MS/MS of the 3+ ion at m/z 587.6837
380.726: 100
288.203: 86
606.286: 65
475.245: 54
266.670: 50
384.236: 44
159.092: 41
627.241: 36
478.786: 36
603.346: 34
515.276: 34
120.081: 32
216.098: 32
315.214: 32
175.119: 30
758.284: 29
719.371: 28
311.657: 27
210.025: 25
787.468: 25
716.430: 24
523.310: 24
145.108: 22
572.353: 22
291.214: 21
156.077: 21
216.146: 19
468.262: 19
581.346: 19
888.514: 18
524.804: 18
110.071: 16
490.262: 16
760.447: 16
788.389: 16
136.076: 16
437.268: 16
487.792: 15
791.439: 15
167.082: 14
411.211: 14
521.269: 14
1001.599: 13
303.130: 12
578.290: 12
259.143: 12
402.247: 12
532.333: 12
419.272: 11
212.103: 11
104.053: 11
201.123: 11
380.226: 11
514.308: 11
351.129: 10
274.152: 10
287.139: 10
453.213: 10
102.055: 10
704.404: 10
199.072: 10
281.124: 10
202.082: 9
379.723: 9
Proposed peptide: (itraq4)-K(itraq4)N(deam)IDLTAIISDLR - secure, 99%
Molecular formula: C72[13C]6H137N19[15N]2O24 | Theoretical neutral mass: 1760.0287 Da | Error: +0.3 ppm | Intensity explained: 37% | Bond coverage: 9 of 12 | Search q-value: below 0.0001 | Protein's organism: Mus musculus | Observed mass: 1760.029 Da | Residues the ladder does not order: K1-N2, I3-D4, S10-D11
Peak identities:
m/z 380.726: b4++
m/z 288.203: y2
m/z 266.670: b2++
m/z 478.786: b6-H2O++
m/z 603.346: y5
m/z 175.119: y1
m/z 787.468: y7
m/z 716.430: y6
m/z 523.310: b7++
m/z 145.108: tag ion
m/z 888.514: y8
m/z 490.262: y4
m/z 760.447: b4
m/z 437.268: b5++
m/z 487.792: b6++
m/z 1001.599: y9
m/z 532.333: b2
m/z 514.308: b7-H2O++

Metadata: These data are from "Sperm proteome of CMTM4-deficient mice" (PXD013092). Taxon: Mus musculus. Conditions of this sample: material: sperm; itraq mix: Cmtm4 knockout and wild type. Digestion of the proteins employed trypsin. Measurements were performed with Q Exactive as the instrument.